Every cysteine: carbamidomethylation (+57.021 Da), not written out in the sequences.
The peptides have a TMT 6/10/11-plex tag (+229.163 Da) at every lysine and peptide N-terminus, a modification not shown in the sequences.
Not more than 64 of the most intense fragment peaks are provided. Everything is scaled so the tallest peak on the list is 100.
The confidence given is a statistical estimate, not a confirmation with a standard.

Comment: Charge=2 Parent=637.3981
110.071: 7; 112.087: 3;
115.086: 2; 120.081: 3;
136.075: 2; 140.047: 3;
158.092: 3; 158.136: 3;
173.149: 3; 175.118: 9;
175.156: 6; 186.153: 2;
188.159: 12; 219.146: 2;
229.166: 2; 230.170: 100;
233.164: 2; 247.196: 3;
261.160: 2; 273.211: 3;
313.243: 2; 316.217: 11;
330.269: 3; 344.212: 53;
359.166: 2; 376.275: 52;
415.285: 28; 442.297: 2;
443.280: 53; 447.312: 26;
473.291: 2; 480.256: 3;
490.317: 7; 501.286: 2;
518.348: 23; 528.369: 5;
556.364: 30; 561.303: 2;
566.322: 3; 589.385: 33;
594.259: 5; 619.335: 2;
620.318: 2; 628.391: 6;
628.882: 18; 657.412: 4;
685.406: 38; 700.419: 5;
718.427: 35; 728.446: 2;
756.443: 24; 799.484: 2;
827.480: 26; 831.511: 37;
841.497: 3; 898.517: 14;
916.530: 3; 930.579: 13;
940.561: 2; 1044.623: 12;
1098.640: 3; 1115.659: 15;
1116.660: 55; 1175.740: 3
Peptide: NVIEAAAK, probability 99%
PTMs: only the fixed ones
Formula: C51[13C]8H102N12[15N]2O16
Calculated mass: 1272.7807 Da
Precursor error: +0.7 ppm
Share of listed intensity explained: 76%
Bond coverage: 7 of 7
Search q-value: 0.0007
From protein: Sodium/nucleoside cotransporter (NEMVEDRAFT_v1g135437, A7SWL3)
Organism: Nematostella vectensis
Measured neutral mass: 1272.782 Da
Stretches of unproven order: none
Peak assignments:
mz,ion
230.170,intact tag
316.217,a1
344.212,b1
376.275,y1
415.285,a2
443.280,b2
447.312,y2
518.348,y3
528.369,a3
556.364,b3
589.385,y4
628.391,precursor-H2O²⁺
628.882,precursor-NH3²⁺
657.412,a4
685.406,b4
700.419,y5-H2O
718.427,y5
728.446,a5
756.443,b5
799.484,a6
827.480,b6
831.511,y6
898.517,b7
930.579,y7

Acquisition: Organism(s): Nematostella vectensis. Recorded for this sample: material: decellularized mesoglea (extracellular matrix). Peptides were generated by digestion with trypsin. What were the spectra measured on? Q Exactive.